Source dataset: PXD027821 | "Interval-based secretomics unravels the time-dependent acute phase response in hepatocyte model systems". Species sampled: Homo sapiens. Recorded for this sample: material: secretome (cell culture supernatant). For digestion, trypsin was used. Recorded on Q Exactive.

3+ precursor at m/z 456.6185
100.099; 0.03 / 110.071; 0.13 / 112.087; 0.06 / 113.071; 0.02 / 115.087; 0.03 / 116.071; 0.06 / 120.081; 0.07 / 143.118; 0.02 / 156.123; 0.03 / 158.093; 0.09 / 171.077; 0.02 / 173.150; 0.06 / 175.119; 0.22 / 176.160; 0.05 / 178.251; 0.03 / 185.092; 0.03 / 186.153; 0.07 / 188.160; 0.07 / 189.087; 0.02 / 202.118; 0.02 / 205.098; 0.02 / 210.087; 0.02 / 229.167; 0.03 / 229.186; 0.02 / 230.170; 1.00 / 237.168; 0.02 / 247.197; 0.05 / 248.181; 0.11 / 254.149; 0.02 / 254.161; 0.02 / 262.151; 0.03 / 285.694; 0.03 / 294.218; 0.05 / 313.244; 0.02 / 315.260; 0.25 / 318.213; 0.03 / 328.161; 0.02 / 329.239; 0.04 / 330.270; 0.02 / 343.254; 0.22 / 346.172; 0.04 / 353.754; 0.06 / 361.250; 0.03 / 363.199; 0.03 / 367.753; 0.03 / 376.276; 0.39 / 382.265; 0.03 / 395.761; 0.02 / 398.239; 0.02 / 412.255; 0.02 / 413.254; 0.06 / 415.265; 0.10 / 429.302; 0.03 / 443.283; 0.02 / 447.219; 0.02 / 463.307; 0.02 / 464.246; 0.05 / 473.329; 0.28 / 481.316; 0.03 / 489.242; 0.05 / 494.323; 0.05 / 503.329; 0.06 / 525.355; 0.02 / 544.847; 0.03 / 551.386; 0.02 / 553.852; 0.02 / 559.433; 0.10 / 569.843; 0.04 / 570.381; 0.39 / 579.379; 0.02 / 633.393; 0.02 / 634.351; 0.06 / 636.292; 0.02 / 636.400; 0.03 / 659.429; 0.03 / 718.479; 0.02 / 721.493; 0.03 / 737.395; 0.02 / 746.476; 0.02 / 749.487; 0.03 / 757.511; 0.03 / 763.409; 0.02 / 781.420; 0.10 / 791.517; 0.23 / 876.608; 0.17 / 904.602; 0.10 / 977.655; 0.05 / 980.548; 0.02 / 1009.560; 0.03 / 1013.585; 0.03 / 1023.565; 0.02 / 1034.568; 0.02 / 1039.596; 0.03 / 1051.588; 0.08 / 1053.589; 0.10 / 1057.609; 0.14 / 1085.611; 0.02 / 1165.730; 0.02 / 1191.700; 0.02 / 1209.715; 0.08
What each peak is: 175.119 y1 +R; 262.151 y2 +S; 363.199 y3 +T; 464.246 y4 +T; 634.351 y6 +GL; 781.420 y7 +F; 294.218 b1++ +(tmt)-K(tmt); 367.753 b2++ +F; 791.517 b3 +G; 904.602 b4 +L; 503.329 b5++ +T; 553.852 b6++ +T; 158.093 y1-NH3; 346.172 y3-NH3; 447.219 y4-NH3; 763.409 y7-H2O; 494.323 b5-H2O++; 544.847 b6-H2O++; 559.433 a1; 876.608 a4; 112.087 imm(R-NH3); 120.081 imm(F); 230.170 intact tag
Candidate sequences:
1. (tmt)-K(tmt)FGLTTSR (99%)
Formula: C56[13C]8H108N14[15N]2O16
Calculated mass: 1366.8338 Da
Mass error: -0.1 ppm
Backbone bonds with an ion: 7 of 7
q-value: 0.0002
Protein's organism: Homo sapiens
Measured neutral mass: 1366.834 Da
Stretches of unproven order: none